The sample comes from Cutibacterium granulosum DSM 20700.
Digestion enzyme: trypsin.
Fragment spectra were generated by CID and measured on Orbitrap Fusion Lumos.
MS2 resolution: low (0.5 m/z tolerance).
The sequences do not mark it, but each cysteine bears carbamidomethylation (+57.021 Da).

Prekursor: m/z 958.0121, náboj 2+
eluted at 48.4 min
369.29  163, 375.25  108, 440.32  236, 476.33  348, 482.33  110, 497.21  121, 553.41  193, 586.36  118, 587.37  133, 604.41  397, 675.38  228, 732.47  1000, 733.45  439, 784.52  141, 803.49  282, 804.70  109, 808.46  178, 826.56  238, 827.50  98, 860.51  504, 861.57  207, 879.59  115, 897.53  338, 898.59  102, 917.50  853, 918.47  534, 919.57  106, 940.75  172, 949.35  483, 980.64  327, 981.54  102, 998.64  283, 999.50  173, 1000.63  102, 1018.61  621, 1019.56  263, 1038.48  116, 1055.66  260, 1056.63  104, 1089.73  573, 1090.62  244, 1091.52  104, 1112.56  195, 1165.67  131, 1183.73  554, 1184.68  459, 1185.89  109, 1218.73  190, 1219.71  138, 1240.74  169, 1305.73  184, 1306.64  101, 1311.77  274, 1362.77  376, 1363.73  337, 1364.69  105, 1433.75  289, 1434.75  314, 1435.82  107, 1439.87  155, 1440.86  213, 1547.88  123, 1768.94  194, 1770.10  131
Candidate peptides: {"IALAIAGSEATGGAGAQTDIK": "99%"}
Chemical formula: C81H139N23O30
Theoretical neutral mass: 1914.0058 Da
Error: +2.0 ppm
Explained intensity: 88%
Bond coverage: 16 of 20
Observed mass: 1914.010 Da
Matched peaks: 369.29 b4, 375.25 y3, 476.33 y4, 482.33 b5, 553.41 b6, 586.36 y5-H2O, 587.37 y5-NH3, 604.41 y5, 675.38 y6, 732.47 y7, 733.45 y7 13C, 803.49 y8, 808.46 b9-H2O, 826.56 b9, 827.50 b9 13C, 860.51 y9, 861.57 y9 13C, 879.59 b10-H2O, 897.53 b10, 898.59 b10 13C, 917.50 y10, 918.47 y10 13C, 949.35 prec-H2O++, 980.64 b11-H2O, 981.54 b11-H2O 13C, 998.64 b11, 999.50 b11 13C, 1018.61 y11, 1019.56 y11 13C, 1055.66 b12, 1056.63 b12 13C, 1089.73 y12, 1090.62 y12 13C, 1112.56 b13, 1165.67 b14-H2O, 1183.73 b14, 1184.68 b14 13C, 1218.73 y13, 1219.71 y13 13C, 1240.74 b15, 1305.73 y14, 1306.64 y14 13C, 1311.77 b16, 1362.77 y15, 1363.73 y15 13C, 1433.75 y16, 1434.75 y16 13C, 1439.87 b17, 1768.94 b20, 1770.10 b20 13C